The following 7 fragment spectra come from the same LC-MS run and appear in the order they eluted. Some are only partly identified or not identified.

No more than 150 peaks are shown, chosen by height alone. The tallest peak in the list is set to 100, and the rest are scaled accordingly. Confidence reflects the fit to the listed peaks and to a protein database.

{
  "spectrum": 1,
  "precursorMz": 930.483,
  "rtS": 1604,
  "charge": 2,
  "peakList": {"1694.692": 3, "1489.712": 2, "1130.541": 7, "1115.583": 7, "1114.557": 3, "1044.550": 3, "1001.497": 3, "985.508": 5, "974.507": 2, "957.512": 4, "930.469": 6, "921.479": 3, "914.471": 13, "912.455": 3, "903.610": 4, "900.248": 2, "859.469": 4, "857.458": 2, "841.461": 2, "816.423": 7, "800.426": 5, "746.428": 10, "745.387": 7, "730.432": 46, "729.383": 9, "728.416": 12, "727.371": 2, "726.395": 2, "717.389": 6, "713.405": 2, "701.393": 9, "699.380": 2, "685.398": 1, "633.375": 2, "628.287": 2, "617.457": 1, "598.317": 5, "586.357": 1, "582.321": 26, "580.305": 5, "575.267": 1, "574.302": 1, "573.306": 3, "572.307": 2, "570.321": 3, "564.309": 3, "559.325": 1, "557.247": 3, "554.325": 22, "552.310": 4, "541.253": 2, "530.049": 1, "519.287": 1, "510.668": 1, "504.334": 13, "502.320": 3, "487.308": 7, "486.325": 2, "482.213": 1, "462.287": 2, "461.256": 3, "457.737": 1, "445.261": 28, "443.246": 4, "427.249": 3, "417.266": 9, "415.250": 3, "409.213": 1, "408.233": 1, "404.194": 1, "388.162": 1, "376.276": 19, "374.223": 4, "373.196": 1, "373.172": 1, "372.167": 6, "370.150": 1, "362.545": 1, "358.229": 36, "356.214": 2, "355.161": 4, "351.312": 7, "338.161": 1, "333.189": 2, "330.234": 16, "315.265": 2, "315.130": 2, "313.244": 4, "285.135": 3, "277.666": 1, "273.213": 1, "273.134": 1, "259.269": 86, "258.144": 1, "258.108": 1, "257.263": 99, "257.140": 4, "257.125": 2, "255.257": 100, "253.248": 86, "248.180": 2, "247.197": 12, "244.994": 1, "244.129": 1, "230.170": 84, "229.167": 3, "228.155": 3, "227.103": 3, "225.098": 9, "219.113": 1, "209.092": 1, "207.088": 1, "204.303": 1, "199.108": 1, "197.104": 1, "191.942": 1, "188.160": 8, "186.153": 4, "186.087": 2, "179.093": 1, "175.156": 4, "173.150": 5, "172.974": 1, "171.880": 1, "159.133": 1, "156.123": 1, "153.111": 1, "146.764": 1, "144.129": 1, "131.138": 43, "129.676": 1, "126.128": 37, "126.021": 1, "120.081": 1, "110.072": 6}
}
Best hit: (tmt)-QSH(ox)FANAEPEQK(tmt) [0.70]; or anything else [0.30]
Peak labels:
y1	376.276
y2	504.334
y3	633.375
y4	730.432
y5	859.469
y7	1044.550
y8	1115.583
b1	358.229
b2	445.261
b3	598.317
b4	745.387
b5	816.423
b7	1001.497
b8	1130.541
y2-H2O	486.325
y2-NH3	487.308
y4-NH3	713.405
y5-H2O	841.461
b2-H2O	427.249
b3-H2O	580.305
b4-H2O	727.371
b6-H2O	912.455
a1	330.234
a2	417.266
a3	570.321
a4	717.389
prec-H2O++	921.479
internal ANA	257.125
internal NAE	315.130
internal PEQ	355.161
internal SH(ox)F-H2O	370.150
internal H(ox)FA	372.167
internal SH(ox)F	388.162
internal FANA	404.194
H immonium	110.072
F immonium	120.081
intact tag	230.170
reporter ion	126.128
reporter ion	131.138
internal H(ox)FA 13C	373.172

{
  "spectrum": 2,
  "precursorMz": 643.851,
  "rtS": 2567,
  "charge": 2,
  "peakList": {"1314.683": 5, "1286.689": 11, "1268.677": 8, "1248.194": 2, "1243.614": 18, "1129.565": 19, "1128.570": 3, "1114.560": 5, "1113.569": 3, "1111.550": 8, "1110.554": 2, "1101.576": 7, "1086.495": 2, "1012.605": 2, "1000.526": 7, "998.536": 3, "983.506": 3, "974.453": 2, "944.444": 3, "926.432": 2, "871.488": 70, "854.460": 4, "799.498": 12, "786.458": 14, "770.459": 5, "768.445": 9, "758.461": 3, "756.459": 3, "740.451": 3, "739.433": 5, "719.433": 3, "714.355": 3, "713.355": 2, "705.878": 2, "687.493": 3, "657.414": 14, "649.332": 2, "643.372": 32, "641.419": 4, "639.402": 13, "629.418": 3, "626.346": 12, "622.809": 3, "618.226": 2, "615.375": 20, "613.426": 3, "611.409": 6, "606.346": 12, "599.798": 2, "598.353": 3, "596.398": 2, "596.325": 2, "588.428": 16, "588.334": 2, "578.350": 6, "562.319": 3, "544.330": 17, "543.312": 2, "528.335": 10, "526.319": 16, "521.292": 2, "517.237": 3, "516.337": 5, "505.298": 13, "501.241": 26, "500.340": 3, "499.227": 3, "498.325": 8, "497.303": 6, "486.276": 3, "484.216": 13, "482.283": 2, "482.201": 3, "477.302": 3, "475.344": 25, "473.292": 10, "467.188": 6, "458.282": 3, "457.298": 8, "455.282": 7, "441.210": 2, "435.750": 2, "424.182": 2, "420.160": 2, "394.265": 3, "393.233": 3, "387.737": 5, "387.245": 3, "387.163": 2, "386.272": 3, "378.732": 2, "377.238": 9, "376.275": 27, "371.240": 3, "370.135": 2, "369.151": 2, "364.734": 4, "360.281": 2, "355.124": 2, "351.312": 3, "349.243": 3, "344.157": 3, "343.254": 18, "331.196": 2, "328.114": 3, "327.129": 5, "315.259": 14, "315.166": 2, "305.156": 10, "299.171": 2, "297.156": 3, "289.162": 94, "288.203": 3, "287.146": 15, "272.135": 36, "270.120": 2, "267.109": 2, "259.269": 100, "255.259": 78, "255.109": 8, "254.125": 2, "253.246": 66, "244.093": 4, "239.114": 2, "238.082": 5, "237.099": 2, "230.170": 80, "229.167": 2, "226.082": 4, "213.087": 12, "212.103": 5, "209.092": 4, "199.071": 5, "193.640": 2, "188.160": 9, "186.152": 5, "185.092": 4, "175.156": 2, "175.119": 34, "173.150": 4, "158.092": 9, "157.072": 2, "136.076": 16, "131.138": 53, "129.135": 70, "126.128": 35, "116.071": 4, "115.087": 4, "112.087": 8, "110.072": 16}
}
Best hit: none found

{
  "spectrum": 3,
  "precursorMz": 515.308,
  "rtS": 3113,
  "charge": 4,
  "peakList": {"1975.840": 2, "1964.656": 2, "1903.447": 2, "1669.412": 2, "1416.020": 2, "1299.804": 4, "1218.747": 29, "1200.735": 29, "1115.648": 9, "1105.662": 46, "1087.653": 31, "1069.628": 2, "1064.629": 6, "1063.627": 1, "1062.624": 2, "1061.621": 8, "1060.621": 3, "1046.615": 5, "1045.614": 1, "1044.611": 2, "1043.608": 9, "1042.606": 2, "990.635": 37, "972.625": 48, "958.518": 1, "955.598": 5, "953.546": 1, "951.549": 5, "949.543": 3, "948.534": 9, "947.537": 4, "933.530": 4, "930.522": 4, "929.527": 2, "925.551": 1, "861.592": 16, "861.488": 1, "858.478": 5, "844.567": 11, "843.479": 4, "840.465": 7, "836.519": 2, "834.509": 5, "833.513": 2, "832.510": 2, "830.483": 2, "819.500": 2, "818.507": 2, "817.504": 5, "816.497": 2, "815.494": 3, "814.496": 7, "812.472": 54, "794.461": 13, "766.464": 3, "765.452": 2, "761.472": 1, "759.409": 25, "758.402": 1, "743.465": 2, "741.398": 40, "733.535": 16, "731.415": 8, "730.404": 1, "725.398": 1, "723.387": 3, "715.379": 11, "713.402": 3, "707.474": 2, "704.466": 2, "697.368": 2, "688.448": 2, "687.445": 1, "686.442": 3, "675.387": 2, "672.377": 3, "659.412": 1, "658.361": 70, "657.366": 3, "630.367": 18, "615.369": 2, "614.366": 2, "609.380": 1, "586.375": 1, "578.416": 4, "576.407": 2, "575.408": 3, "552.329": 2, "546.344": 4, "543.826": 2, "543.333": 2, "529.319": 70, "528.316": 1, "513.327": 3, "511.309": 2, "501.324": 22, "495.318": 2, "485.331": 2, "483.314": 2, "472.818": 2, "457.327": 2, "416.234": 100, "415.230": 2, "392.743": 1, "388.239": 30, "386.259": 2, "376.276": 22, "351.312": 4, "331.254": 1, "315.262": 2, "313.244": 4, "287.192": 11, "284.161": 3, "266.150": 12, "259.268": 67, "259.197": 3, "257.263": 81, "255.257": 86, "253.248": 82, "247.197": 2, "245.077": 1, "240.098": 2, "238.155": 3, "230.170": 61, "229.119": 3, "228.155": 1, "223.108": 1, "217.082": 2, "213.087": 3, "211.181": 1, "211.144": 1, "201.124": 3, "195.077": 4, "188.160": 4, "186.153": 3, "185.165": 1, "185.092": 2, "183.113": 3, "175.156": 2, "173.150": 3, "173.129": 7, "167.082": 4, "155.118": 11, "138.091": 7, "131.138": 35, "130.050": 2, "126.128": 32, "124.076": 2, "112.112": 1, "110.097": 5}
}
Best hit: (tmt)-GELETVLD(-h2o)EQK(tmt)K(tmt) [0.70]; or (tmt)-GELETVLDE(-h2o)QK(tmt)K(tmt) [0.15]; or anything else [0.15]
Localization is not certain.
Peak labels (best match):
y1	376.276
y2	733.535
y3	861.592
y4	990.635
y5	1087.653
y6	1200.735
y7	1299.804
y9++	765.452
b1	287.192
b2	416.234
b3	529.319
b4	658.361
b5	759.409
b6	858.478
y3-NH3	844.567
y4-H2O	972.625
b3-H2O	511.309
b5-H2O	741.398
b6-H2O	840.465
b7-H2O	953.546
a1	259.197
a2	388.239
a3	501.324
a4	630.367
a5	731.415
a6	830.483
internal TV-CO	173.129
internal TV-H2O	183.113
internal TV	201.124
internal EQK(tmt)	615.369
intact tag	230.170
reporter ion	126.128
reporter ion	131.138

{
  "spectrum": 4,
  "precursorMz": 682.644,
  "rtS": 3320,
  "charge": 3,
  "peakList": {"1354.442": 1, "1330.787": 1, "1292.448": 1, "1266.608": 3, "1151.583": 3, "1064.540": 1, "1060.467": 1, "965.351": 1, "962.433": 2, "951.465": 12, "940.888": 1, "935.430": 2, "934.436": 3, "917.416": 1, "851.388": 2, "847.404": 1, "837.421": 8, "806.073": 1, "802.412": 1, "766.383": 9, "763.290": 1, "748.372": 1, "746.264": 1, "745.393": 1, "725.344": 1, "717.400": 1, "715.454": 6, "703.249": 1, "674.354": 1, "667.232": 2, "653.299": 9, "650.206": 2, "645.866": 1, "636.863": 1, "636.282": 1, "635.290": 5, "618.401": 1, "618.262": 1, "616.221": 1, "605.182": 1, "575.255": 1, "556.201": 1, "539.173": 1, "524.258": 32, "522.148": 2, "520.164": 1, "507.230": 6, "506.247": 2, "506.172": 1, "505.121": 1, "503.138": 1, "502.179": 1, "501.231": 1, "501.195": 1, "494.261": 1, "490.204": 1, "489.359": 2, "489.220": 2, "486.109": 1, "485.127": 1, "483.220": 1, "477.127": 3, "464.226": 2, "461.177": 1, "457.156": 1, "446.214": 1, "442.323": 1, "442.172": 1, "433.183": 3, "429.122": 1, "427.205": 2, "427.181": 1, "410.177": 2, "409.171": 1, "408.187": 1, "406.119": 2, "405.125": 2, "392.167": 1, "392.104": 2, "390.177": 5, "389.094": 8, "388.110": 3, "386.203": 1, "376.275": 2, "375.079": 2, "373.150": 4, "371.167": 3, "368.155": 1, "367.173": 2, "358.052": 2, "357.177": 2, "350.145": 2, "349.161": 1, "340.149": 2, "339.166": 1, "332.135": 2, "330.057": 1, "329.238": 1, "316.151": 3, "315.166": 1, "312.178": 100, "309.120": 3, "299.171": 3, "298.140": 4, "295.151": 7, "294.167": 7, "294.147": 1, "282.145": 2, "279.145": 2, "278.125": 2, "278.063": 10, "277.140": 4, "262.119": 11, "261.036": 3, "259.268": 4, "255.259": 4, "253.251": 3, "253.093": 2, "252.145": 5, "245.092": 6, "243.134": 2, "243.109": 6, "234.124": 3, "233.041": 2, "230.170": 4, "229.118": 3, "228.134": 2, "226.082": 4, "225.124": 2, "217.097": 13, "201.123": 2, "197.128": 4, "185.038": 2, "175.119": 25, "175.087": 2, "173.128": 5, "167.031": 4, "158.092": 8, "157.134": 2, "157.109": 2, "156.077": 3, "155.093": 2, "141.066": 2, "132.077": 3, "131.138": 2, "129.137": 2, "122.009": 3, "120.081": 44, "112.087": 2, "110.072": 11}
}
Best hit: FNQC[+45.9877]QLDSINALEPDHR [0.90]
Peak labels:
y1	175.119
y2	312.178
y3	427.205
y4	524.258
y5	653.299
y6	766.383
y7	837.421
y8	951.465
y9	1064.540
y10	1151.583
y11	1266.608
b2	262.119
b3	390.177
b4	539.173
b5	667.232
y1-H2O	157.109
y1-NH3	158.092
y2-H2O	294.167
y2-NH3	295.151
y3-NH3	410.177
y4-H2O	506.247
y4-NH3	507.230
y5-H2O	635.290
y6-H2O	748.372
y8-NH3	934.436
b2-NH3	245.092
b3-NH3	373.150
b4-NH3	522.148
b5-NH3	650.206
b6-NH3	763.290
b8-NH3	965.351
a2	234.124
internal SI-CO	173.128
internal SI	201.123
internal LE-H2O	225.124
internal IN	228.134
internal LD	229.118
internal NQ	243.109
internal LE	243.134
internal DH	253.093
internal QC[+45.9877]	278.063
internal LDS-H2O	298.140
internal INA	299.171
internal SIN	315.166
internal LDS	316.151
internal PDH	350.145
internal QLD	357.177
internal SINA	386.203
internal NQC[+45.9877]	392.104
internal QC[+45.9877]Q	406.119
internal C[+45.9877]QLD	506.172
internal NQC[+45.9877]Q	520.164
H immonium	110.072
R-NH3 immonium	112.087
F immonium	120.081
reporter ion	129.137
reporter ion	131.138

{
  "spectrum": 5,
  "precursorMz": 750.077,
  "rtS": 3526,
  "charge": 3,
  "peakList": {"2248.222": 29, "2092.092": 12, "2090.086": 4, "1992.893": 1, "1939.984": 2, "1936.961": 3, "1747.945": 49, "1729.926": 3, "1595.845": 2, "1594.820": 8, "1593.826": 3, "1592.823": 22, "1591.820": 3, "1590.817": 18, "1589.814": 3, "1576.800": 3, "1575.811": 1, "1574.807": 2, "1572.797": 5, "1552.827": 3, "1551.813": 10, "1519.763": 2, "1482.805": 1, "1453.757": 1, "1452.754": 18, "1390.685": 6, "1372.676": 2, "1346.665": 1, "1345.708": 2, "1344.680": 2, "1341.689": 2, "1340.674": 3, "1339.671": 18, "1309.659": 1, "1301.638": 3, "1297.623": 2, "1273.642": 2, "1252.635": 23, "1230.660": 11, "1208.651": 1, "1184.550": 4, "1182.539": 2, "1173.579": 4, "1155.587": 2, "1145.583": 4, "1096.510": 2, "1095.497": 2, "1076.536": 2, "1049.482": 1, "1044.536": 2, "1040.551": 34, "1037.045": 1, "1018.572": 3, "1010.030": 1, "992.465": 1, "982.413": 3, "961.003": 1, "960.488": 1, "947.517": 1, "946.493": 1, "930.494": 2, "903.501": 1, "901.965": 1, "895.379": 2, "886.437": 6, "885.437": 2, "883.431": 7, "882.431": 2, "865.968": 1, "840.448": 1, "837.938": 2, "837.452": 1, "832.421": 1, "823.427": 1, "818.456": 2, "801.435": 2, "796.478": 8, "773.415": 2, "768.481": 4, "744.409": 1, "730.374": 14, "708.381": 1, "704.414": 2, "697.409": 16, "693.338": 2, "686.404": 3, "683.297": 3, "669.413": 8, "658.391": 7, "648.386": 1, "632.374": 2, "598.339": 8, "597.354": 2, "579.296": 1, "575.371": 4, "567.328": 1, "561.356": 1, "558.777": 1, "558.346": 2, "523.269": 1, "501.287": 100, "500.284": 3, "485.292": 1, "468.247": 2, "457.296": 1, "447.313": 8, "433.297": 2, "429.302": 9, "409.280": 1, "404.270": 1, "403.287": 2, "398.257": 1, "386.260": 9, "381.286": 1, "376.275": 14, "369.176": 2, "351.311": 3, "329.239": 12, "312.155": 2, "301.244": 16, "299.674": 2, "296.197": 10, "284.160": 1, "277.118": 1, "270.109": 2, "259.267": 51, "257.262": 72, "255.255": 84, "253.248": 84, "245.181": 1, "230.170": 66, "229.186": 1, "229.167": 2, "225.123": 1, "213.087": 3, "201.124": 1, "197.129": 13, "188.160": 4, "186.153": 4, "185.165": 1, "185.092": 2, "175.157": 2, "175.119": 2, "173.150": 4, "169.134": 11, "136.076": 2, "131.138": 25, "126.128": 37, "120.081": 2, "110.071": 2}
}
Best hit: (tmt)-VGDPVVISPDVTNEQAK(tmt) with a sodium ion in place of a proton (+21.982 Da); the site is not settled [0.90]
Peak labels:
y1	376.275
y2	447.313
y3	575.371
y4	704.414
y5	818.456
y7	1018.572
y8	1155.587
y9	1252.635
y10	1339.671
y11	1452.754
y12	1551.813
y14	1747.945
b1	329.239
b2	386.260
b3	501.287
b4	598.339
b5	697.409
b6	796.478
b10	1230.660
y2-H2O	429.302
y3-NH3	558.346
y4-H2O	686.404
y5-NH3	801.435
y14-H2O	1729.926
y14-NH3++	865.968
a1	301.244
a5	669.413
a6	768.481
prec-NH3+++	744.409
prec	2248.222
internal GDP	270.109
internal PVV	296.197
internal DPV	312.155
internal GDPV	369.176
internal PVVI	409.280
intact tag	230.170
reporter ion	126.128
reporter ion	131.138
y10 13C	1340.674
y10 13C2	1341.689
y11 13C	1453.757
y12 13C	1552.827

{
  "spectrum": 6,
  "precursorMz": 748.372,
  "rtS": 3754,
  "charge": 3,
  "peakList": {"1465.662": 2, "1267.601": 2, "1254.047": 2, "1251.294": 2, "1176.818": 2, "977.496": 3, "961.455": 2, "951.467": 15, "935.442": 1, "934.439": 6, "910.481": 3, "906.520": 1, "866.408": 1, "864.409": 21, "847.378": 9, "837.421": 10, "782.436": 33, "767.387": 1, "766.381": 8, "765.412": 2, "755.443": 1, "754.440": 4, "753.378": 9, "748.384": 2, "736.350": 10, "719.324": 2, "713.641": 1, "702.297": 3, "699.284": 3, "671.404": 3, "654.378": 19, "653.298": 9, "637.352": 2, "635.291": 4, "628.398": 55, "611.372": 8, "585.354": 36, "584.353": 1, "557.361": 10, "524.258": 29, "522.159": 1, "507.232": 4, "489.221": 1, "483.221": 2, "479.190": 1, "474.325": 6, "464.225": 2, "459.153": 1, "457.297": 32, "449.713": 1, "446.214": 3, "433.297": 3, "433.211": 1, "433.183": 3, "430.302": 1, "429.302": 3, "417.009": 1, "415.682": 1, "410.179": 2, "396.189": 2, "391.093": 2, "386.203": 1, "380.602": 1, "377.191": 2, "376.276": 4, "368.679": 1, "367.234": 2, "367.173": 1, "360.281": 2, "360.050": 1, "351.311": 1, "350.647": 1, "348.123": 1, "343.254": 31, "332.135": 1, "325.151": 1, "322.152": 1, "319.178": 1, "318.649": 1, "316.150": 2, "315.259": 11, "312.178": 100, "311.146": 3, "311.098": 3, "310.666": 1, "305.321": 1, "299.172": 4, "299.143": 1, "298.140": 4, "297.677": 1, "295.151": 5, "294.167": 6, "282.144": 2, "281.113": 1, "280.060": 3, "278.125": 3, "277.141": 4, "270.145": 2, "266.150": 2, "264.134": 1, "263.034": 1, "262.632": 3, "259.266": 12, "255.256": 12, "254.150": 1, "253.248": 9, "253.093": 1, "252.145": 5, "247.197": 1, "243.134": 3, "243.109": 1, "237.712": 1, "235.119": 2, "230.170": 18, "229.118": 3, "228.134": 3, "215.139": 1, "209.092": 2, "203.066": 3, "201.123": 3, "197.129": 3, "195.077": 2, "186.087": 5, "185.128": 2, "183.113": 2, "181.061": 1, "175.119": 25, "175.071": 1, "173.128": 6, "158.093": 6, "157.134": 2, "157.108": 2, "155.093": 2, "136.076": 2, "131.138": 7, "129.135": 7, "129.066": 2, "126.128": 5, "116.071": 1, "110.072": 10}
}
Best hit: [+229.1629]-LNQC[+47.9847]QLDSINALEPDHR [0.40]; or anything else [0.60]
Peak labels:
y1	175.119
y2	312.178
y4	524.258
y4++	262.632
y5	653.298
y6	766.381
y7	837.421
y8	951.467
b1	343.254
b2	457.297
b3	585.354
b4	736.350
b5	864.409
b6	977.496
y1-H2O	157.108
y1-NH3	158.093
y2-H2O	294.167
y2-NH3	295.151
y3-NH3	410.179
y4-NH3	507.232
y5-H2O	635.291
y8-NH3	934.439
b4-NH3	719.324
b5-NH3	847.378
a1	315.259
a2	429.302
a3	557.361
internal AL-CO	157.134
internal SI-CO	173.128
internal DS-CO	175.071
internal SI-H2O	183.113
internal AL	185.128
internal NA	186.087
internal SI	201.123
internal DS	203.066
internal LE-CO	215.139
internal IN	228.134
internal LD	229.118
internal NQ	243.109
internal LE	243.134
internal DH	253.093
internal QC[+47.9847]	280.060
internal LDS-H2O	298.140
internal INA	299.172
internal LDS	316.150
internal SINA	386.203
internal EPDH	479.190
internal NQC[+47.9847]Q	522.159
H immonium	110.072
intact tag	230.170
reporter ion	126.128
reporter ion	129.135
reporter ion	131.138
internal LDS-H2O 13C	299.143
a2 13C	430.302
y6 13C	767.387
y8-NH3 13C	935.442

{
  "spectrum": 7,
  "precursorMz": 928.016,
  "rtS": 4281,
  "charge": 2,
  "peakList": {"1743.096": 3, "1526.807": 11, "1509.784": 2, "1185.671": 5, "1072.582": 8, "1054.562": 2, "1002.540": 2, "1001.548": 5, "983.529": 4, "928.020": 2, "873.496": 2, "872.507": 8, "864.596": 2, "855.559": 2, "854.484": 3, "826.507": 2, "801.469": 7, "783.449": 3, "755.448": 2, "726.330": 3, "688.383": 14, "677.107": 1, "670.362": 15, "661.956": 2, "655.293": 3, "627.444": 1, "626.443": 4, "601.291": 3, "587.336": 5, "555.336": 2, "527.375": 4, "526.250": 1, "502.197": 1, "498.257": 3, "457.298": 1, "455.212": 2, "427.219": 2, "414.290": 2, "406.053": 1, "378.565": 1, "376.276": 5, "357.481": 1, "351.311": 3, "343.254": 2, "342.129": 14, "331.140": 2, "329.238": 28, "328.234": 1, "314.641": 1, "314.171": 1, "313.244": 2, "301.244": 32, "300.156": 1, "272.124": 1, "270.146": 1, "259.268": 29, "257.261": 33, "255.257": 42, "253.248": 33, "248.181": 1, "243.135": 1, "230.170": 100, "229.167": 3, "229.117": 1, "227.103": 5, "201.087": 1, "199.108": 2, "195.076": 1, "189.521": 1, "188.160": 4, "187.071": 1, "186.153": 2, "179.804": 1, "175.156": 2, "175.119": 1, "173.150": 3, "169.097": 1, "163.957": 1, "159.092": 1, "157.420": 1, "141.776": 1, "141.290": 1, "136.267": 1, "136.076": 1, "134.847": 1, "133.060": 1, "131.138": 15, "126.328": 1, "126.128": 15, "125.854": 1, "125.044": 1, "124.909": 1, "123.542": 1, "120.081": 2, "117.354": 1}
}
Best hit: (tmt)-VPEDLAEAITD(-h2o)NK(tmt) [0.80]; or (tmt)-VPEDLAEAIT(-h2o)DNK(tmt) [0.05]
Localization is not certain.
Peak labels (best match):
y1	376.276
y3	587.336
y4	688.383
y5	801.469
y6	872.507
y7	1001.548
y8	1072.582
y9	1185.671
y12	1526.807
b1	329.238
b3	555.336
b4	670.362
b5	783.449
b6	854.484
b7	983.529
b8	1054.562
a1	301.244
a5	755.448
prec++	928.020
internal AEA	272.124
internal DLA	300.156
internal LAE	314.171
internal PED	342.129
internal PEDL	455.212
internal PEDLA	526.250
internal PEDLAE	655.293
intact tag	230.170
reporter ion	126.128
reporter ion	131.138

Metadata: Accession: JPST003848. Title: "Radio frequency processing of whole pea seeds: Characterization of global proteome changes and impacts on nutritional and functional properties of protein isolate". Taxonomy: Lathyrus oleraceus subsp. oleraceus. Protein isolate from pea seeds, TMT labelling, fractionation into 8 fractions per plex, LC-MS/MS on Q Exactive. Conditions of this sample: material: seed protein isolate. Digestion enzyme: trypsin. Tandem mass spectra were obtained on Q Exactive.